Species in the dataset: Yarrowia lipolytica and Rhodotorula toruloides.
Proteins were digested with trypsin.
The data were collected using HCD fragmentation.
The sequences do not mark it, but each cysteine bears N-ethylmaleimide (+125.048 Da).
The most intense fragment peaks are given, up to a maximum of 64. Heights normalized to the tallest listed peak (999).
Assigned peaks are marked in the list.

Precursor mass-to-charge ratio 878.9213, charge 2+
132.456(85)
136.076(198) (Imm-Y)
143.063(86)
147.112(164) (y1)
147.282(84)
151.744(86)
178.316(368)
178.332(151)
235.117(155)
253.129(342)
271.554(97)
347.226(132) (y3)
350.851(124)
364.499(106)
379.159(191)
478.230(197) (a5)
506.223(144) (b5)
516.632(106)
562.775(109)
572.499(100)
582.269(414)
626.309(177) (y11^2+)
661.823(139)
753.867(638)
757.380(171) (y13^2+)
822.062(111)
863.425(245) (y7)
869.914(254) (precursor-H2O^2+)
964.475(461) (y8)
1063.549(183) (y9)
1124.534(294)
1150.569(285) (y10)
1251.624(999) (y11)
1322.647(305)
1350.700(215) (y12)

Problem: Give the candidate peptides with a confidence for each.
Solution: AGDYVTSVTHYSESIK
Assignment confidence: secure, 99%

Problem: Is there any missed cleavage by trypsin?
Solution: Count: 0.

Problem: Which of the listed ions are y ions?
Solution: y1, y3, y7, y8, y9, y10, y11, y12 and y13.